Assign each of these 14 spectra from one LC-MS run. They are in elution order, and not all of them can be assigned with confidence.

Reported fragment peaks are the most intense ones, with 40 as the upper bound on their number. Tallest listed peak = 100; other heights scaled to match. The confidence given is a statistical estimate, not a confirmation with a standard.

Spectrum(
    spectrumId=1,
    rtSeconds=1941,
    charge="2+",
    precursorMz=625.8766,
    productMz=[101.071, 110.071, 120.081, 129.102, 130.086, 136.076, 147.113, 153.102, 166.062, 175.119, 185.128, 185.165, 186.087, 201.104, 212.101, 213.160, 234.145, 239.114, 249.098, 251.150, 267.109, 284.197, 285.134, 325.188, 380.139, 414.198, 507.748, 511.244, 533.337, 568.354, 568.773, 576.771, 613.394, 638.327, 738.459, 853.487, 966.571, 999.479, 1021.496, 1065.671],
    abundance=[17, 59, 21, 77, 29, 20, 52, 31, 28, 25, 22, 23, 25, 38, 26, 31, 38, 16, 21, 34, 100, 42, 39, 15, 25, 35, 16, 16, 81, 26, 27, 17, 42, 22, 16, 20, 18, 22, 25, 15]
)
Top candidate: ANPNLKPE[+14.0157]LLK 35%; or anything else 65%
Peak labels: y1 (147.113), y5 (613.394), y9 (1065.671), y9++ (533.337), b2 (186.087), y1-H2O (129.102), y1-NH3 (130.086)

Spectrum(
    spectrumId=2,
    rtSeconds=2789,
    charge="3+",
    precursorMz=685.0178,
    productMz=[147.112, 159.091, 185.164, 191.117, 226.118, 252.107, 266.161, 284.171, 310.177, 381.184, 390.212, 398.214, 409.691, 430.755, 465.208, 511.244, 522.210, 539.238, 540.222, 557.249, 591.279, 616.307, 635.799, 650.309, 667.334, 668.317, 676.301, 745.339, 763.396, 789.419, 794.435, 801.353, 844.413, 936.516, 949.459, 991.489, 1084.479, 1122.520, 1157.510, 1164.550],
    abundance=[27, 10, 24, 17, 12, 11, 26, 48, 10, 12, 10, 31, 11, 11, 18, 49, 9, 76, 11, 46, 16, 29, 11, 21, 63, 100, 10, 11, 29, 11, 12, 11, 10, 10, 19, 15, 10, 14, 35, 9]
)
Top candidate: REFKVEVSQGEPQVEYK selected as M+1 85%; or anything else 15%
Bond coverage: 6 of 16
Peak labels: y1 (147.112), y2 (310.177), y6 (763.396), y8 (949.459), y10 (1164.550), b6 (789.419)

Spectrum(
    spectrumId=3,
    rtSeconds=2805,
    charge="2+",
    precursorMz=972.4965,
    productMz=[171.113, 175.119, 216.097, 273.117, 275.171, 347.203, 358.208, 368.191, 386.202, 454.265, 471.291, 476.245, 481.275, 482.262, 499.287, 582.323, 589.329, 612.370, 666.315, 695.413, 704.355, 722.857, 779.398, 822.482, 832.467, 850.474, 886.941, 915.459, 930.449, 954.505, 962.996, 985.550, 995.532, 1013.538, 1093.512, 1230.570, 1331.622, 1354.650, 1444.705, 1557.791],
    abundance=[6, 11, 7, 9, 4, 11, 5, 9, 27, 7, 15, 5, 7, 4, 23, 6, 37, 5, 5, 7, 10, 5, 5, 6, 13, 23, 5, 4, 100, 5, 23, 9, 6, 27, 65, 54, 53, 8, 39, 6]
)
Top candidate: IGSQILTHYPEDIETAR selected as M+1 99%
Bond coverage: 13 of 16
Peak labels: y1 (175.119), y3 (347.203), y4 (476.245), y5 (589.329), y6 (704.355), y8 (930.449), y9 (1093.512), y10 (1230.570), y11 (1331.622), y11++ (666.315), y12 (1444.705), y12++ (722.857), y13 (1557.791), y13++ (779.398), y15++ (886.941), y16++ (915.459), b2 (171.113), b4 (386.202), b5 (499.287), b6 (612.370), b8 (850.474), b9 (1013.538), b12 (1354.650), b4-H2O (368.191), b5-H2O (481.275), b5-NH3 (482.262), b7-H2O (695.413), b8-H2O (832.467), b9-H2O (995.532), a4 (358.208), a5 (471.291), a8 (822.482), a9 (985.550), parent-H2O++ (962.996), int. SQ (216.097), int. GSQ (273.117)

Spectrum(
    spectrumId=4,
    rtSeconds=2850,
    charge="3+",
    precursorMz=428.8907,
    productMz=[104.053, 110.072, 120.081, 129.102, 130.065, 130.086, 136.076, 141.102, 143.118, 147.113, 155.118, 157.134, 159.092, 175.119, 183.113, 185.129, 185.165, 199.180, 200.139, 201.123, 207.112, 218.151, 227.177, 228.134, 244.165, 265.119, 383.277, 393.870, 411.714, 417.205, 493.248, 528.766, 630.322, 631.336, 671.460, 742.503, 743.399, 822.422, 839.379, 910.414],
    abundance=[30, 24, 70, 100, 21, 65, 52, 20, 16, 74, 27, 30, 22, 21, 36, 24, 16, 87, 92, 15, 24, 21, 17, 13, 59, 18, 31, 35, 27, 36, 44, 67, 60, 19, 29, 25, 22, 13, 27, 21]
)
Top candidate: NLAYDRFWAK selected as M+1 99%
Bond coverage: 5 of 9
Peak labels: y1 (147.113), y2 (218.151), y6 (822.422), y6++ (411.714), y7++ (493.248), y8++ (528.766), b2 (228.134), y1-H2O (129.102), y1-NH3 (130.086), y2-NH3 (201.123), a2 (200.139), F immonium (120.081), Y immonium (136.076), W immonium (159.092)

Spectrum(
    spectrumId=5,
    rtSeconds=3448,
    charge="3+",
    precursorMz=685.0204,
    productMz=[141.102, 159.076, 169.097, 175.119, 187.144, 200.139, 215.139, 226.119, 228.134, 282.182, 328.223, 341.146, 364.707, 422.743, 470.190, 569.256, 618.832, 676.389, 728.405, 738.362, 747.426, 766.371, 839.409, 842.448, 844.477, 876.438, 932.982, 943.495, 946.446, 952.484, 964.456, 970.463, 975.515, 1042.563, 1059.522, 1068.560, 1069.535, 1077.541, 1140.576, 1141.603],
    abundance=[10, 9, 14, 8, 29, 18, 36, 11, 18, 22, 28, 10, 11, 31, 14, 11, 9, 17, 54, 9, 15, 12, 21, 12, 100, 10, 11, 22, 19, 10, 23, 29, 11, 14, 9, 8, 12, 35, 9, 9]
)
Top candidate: KFLGMEGGGSLMPATIESVK selected as M+1 90%
Bond coverage: 5 of 19
Peak labels: y6 (676.389), y7 (747.426), y8 (844.477), y8++ (422.743), y9 (975.515), b10 (964.456), b11 (1077.541), b10-H2O (946.446), b11-H2O (1059.522)

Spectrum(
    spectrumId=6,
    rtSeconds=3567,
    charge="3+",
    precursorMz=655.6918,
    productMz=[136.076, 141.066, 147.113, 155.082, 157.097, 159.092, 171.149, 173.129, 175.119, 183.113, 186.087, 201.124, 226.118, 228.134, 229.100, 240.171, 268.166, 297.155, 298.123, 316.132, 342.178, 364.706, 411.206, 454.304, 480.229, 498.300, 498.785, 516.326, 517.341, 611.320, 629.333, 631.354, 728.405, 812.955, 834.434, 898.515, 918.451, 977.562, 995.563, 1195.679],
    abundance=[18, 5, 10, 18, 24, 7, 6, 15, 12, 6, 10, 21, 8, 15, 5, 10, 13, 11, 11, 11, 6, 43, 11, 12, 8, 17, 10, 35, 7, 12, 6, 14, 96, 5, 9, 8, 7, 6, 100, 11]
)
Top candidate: GVANPMSISIPGIPN[+0.9840]NKVR 95%
Bond coverage: 10 of 18
Peak labels: y1 (175.119), y4 (516.326), y5 (631.354), y6 (728.405), y6++ (364.706), y8 (898.515), y9 (995.563), y11 (1195.679), b2 (157.097), b3 (228.134), b4 (342.178), int. PG (155.082), int. SI-CO (173.129), int. SI-H2O (183.113), int. AN (186.087), int. SI (201.124), int. PM (229.100), int. IPG (268.166), int. PMS-H2O (298.123), int. PMS (316.132), int. PMSISI (629.333)

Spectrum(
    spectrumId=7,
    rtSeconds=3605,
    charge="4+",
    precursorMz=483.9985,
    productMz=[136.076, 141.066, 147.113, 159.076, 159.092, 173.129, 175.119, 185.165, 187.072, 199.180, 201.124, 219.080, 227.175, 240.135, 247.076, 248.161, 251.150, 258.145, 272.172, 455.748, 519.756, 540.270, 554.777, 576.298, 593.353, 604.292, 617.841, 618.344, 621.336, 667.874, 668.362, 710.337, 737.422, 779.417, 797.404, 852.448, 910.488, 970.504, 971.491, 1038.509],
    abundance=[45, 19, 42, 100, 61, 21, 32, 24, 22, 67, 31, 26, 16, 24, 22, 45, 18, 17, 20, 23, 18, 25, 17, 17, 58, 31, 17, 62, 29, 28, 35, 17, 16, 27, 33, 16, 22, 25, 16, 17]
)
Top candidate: DAEEKFTSLLEKYETK selected as M+2 90%
Bond coverage: 7 of 15
Peak labels: y1 (147.113), y2 (248.161), y4 (540.270), y5 (668.362), y6 (797.404), y7 (910.488), y7++ (455.748), b2 (187.072), a2 (159.076), Y immonium (136.076)

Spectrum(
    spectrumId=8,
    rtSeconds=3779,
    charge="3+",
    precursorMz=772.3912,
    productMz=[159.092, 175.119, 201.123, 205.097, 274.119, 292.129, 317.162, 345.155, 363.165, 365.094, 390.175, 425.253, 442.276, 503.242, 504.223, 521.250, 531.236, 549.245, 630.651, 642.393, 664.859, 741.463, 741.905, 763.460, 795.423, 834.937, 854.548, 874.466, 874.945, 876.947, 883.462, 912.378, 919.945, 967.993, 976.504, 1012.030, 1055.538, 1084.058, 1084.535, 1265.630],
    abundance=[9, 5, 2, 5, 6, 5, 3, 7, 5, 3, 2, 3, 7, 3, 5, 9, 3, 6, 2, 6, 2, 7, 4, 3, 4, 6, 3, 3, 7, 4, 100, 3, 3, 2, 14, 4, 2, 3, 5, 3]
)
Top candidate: FGSAWPGENRDNEIVSIPGLR selected as M+1 99%
Bond coverage: 12 of 20
Peak labels: y1 (175.119), y4 (442.276), y6 (642.393), y7 (741.463), y8 (854.548), y13++ (741.905), y15++ (834.937), y16++ (883.462), y17++ (976.504), y18++ (1012.030), y19++ (1055.538), y20++ (1084.058), b2 (205.097), b3 (292.129), b4 (363.165), b5 (549.245), y4-NH3 (425.253), y16-H2O++ (874.466), y16-NH3++ (874.945), y17-NH3++ (967.993), b3-H2O (274.119), b4-H2O (345.155), b5-H2O (531.236), a5 (521.250), int. SI (201.123), W immonium (159.092)

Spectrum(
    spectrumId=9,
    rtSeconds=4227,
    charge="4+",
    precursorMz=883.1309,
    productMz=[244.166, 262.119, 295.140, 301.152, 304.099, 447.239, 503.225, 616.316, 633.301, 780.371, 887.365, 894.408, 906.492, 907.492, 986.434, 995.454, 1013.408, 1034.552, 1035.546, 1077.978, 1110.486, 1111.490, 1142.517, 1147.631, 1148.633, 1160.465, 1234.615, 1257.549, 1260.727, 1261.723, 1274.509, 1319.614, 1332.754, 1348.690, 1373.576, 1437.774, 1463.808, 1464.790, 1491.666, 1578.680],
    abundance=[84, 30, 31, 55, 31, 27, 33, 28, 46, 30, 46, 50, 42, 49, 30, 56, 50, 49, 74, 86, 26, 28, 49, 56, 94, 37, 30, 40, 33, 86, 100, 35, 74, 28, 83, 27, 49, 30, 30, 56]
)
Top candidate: SDNAPFHDEFNVPSQTYSSFDFTNFGEYHK selected as M+2 85%; or anything else 15%
Bond coverage: 13 of 29
Peak labels: y3 (447.239), y5 (633.301), y6 (780.371), y7 (894.408), y8 (995.454), y9 (1142.517), y10 (1257.549), y12 (1491.666), y13 (1578.680), y18++ (1077.978), b9 (1013.408), b10 (1160.465), b11 (1274.509), b12 (1373.576)

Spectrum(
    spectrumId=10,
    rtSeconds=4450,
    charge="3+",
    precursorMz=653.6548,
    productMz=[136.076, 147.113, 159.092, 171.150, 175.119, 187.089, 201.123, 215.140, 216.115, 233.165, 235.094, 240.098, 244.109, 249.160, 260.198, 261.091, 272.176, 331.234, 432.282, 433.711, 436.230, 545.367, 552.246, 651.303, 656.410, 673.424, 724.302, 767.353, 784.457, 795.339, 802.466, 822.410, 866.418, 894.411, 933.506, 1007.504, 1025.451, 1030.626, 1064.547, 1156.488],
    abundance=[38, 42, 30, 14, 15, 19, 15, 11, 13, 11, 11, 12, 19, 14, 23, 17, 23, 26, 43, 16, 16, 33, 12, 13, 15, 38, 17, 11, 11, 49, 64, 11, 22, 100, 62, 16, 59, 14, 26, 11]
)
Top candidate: GWLDHDAVMMEQLTAIK selected as M+1 99%
Bond coverage: 12 of 16
Peak labels: y1 (147.113), y2 (260.198), y3 (331.234), y4 (432.282), y5 (545.367), y6 (673.424), y7 (802.466), y8 (933.506), y9 (1064.547), b2 (244.109), b6 (724.302), b7 (795.339), b8 (894.411), b9 (1025.451), b10 (1156.488), y7-H2O (784.457), a2 (216.115), a7 (767.353), a8 (866.418), int. LT (215.140), int. ME (261.091), W immonium (159.092)

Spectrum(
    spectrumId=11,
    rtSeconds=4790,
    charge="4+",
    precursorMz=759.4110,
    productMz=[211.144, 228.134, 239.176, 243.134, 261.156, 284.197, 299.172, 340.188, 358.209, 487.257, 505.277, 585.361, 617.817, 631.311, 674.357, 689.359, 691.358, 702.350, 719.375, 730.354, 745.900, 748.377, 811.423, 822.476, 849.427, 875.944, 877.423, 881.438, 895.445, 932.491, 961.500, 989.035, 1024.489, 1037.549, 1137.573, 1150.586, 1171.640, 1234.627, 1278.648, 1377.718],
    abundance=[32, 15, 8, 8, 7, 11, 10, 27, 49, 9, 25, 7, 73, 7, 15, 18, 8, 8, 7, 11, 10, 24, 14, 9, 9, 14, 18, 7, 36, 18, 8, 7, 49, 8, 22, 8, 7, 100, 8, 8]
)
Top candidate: LKYENAVE[+14.0157]PLLEMIVQNNDKDIYLR 40%; or anything else 60%
Peak labels: y5++ (340.188), y9 (1150.586), y10 (1278.648), y11 (1377.718), y11++ (689.359), y12++ (745.900), y13++ (811.423), y14++ (875.944), y15++ (932.491), y16++ (989.035), y17++ (1037.549), b6 (719.375), b8 (961.500), b10 (1171.640), b5-NH3 (631.311), b6-NH3 (702.350), int. LLEM (487.257)

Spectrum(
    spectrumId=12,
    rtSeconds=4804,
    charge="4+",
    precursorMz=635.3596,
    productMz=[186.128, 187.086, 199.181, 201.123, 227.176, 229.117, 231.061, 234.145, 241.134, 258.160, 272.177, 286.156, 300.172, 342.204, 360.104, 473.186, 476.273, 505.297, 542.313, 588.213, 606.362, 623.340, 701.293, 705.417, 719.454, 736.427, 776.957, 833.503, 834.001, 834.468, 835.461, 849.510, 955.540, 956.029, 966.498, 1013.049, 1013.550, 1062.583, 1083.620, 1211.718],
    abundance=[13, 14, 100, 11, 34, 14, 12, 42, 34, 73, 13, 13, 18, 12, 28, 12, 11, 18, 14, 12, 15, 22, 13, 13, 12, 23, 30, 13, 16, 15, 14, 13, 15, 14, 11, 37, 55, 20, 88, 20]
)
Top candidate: ILWVDDEIDLLKPHIIFLESK selected as M+2 99%
Bond coverage: 14 of 20
Peak labels: y2 (234.145), y4 (476.273), y5 (623.340), y6 (736.427), y7 (849.510), y9 (1083.620), y9++ (542.313), y10 (1211.718), y10++ (606.362), y12++ (719.454), y13++ (776.957), y14++ (833.503), y16++ (955.540), y17++ (1013.049), y18++ (1062.583), b2 (227.176), b8-H2O (966.498), a2 (199.181), int. ID-CO (201.123), int. ID (229.117), int. DD (231.061), int. WV-CO (258.160), int. LW-CO (272.177), int. WV (286.156), int. LW (300.172), int. IDL (342.204), int. DDE (360.104), int. DDEI (473.186), y14++ M+1 (834.001), y17++ M+1 (1013.550)

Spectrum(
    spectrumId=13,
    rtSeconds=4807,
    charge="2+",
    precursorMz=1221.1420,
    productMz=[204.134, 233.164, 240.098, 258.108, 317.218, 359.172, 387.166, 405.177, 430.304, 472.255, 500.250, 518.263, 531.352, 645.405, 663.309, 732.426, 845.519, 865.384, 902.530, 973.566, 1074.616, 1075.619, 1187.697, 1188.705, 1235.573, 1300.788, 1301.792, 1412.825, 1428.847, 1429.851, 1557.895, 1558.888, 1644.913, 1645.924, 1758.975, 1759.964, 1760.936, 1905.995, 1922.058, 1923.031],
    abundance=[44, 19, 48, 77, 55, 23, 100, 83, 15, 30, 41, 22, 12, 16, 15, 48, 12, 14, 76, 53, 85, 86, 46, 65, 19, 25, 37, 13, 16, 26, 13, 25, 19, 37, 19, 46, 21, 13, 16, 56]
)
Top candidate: EQFIYN[+0.9840]SEQLLTAGLSNTILGK selected as M+1 55%; or EQFIYNSEQLLTAGLSNTILGK selected as M+2 30%; or anything else 15%
Peak labels, assuming the first: y2 (204.134), y3 (317.218), y4 (430.304), y5 (531.352), y7 (732.426), y8 (845.519), y9 (902.530), y10 (973.566), y11 (1074.616), y12 (1187.697), y13 (1300.788), y14 (1428.847), y15 (1557.895), y16 (1644.913), y17 (1759.964), y18 (1923.031), b2 (258.108), b3 (405.177), b4 (518.263), y18-NH3 (1905.995), b2-H2O (240.098), b3-H2O (387.166), b4-H2O (500.250), b5-H2O (663.309), b7-H2O (865.384), b10-H2O (1235.573), y11 M+1 (1075.619), y12 M+1 (1188.705), y13 M+1 (1301.792), y14 M+1 (1429.851), y15 M+1 (1558.888), y16 M+1 (1645.924)

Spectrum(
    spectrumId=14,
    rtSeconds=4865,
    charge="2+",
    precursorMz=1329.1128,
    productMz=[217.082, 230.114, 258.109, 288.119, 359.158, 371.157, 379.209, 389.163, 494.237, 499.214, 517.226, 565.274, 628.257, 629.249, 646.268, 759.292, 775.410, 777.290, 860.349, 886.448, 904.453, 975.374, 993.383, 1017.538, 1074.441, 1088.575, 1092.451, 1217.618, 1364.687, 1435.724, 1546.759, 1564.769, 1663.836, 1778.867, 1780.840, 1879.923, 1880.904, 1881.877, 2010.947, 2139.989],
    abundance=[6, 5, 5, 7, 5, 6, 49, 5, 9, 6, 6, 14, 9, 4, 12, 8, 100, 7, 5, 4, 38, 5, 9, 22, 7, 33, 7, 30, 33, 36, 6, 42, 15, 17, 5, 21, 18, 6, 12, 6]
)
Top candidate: TDATQEMTDVEAFEALEPIADGFR selected as M+1 99%
Bond coverage: 19 of 23
Peak labels: y3 (379.209), y4 (494.237), y5 (565.274), y7 (775.410), y8 (904.453), y9 (1017.538), y10 (1088.575), y11 (1217.618), y12 (1364.687), y13 (1435.724), y14 (1564.769), y15 (1663.836), y16 (1778.867), y17 (1879.923), y18 (2010.947), y19 (2139.989), b2 (217.082), b3 (288.119), b4 (389.163), b5 (517.226), b6 (646.268), b9 (993.383), b10 (1092.451), y8-H2O (886.448), y14-H2O (1546.759), b4-H2O (371.157), b5-H2O (499.214), b6-H2O (628.257), b7-H2O (759.292), b8-H2O (860.349), b9-H2O (975.374), b10-H2O (1074.441), int. TQ (230.114), int. QE (258.109), int. TQE (359.158)

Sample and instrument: Sample origin: Maribacter sp. MAR_2009_72. Enzymatic digestion was performed using trypsin. Fragmentation by HCD; spectra measured on Q Exactive HF.